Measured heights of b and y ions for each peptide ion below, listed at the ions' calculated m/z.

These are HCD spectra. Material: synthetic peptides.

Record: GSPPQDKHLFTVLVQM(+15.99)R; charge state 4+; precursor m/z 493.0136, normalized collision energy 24
145.06	41 b2
175.12	34 y1
225.61	76 y3 2+
275.14	170 y4 2+
322.15	138 y2
331.69	116 y5 2+
450.21	999 y3
474.26	28 b13 3+
480.75	18 b9 2+
505.28	6 y8 2+
549.28	635 y4
554.28	57 b10 2+
576.65	19 y14 3+
604.81	324 b11 2+
609.00	190 y15 3+
630.35	23 y10 2+
654.34	992 b12 2+
662.37	155 y5
694.40	8 y11 2+
710.88	877 b13 2+
760.42	60 b14 2+
761.43	28 y6
862.48	8 y7
960.49	7 b9

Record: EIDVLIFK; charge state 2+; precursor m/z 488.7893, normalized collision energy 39
147.11	760 y1
294.18	999 y2
358.16	78 b3
407.27	222 y3
520.35	280 y4
619.42	75 y5
734.44	230 y6

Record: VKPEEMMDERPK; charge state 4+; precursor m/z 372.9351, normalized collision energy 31
147.11	139 y1
200.64	18 y3 2+
228.17	29 b2
244.17	190 y2
265.16	272 y4 2+
322.67	77 y5 2+
388.19	175 y6 2+
400.27	194 y3
421.19	34 y10 3+
453.71	54 y7 2+
463.89	16 y11 3+
518.23	16 y8 2+
529.31	801 y4
582.75	16 y9 2+
583.31	30 b5
623.28	25 b10 2+
631.28	155 y10 2+
644.34	999 y5
714.35	17 b6
775.38	400 y6
906.42	102 y7
1035.46	93 y8
1164.50	55 y9

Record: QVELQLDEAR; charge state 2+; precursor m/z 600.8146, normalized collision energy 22
175.12	290 y1
228.13	508 b2
246.16	221 y2
357.18	303 b3
366.19	135 y6 2+
422.73	188 y7 2+
470.26	167 b4
487.25	204 y8 2+
490.23	678 y4
603.31	999 y5
731.37	957 y6
844.45	543 y7
973.49	725 y8

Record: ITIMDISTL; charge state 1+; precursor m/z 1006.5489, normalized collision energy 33
215.14	999 b2
233.15	129 y2
320.18	74 y3
328.22	351 b3
459.26	121 b4
574.29	885 b5
687.37	55 b6
774.41	27 b7

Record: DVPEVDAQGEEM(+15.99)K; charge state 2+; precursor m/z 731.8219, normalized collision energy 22
147.11	1 y1
215.10	17 b2
294.15	6 y2
423.19	8 y3
441.20	18 b4
540.27	13 b5
552.23	2 y4
609.25	21 y5
624.77	999 y11 2+
655.29	1 b6
674.31	5 y12 2+
726.33	5 b7
737.31	8 y6
808.35	12 y7
854.39	7 b8
923.38	44 y8
1022.45	22 y9
1040.45	3 b10
1151.49	9 y10
1169.50	1 b11
1248.54	52 y11
1316.53	1 b12

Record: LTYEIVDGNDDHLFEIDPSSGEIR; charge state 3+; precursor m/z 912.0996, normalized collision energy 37
175.12	89 y1
215.14	124 b2
288.20	133 y2
378.20	21 b3
474.27	18 y4
507.24	72 b4
561.30	24 y5
648.33	31 y6
745.38	999 y7
750.38	13 y13 2+
860.41	79 y8
922.43	10 y16 2+
950.94	19 y17 2+
973.49	56 y9
1008.45	17 y18 2+
1057.98	17 y19 2+
1102.54	77 y10
1114.53	14 y20 2+
1249.61	132 y11
1362.69	77 y12
1499.75	12 y13

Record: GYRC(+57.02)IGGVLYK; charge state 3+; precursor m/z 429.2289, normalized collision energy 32
147.11	526 y1
189.10	14 b3 2+
212.13	17 y3 2+
221.09	67 b2
261.67	39 y4 2+
269.12	35 b4 2+
310.18	999 y2
377.19	427 b3
423.26	609 y3
522.33	103 y4
533.30	175 y9 2+
537.22	581 b4
579.35	308 y5
614.83	18 y10 2+
636.37	770 y6
650.31	82 b5
707.33	84 b6
764.35	297 b7
863.42	81 b8
976.50	16 b9

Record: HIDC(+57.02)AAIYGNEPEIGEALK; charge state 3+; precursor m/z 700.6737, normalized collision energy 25
147.11	20 y1
251.15	27 b2
260.20	31 y2
299.13	33 b5 2+
331.23	51 y3
334.64	59 b6 2+
391.19	83 b7 2+
428.74	415 y8 2+
472.72	64 b8 2+
517.30	143 y5
526.21	30 b4
550.29	33 y10 2+
597.24	92 b5
622.77	392 b11 2+
630.38	88 y6
660.33	124 y12 2+
668.28	484 b6
759.42	47 y7
781.37	734 b7
856.48	999 y8
944.43	183 b8
977.45	71 b18 2+
985.52	59 y9
1001.45	100 b9
1099.56	81 y10
1115.49	40 b10
1156.58	206 y11
1244.54	150 b11
1319.65	148 y12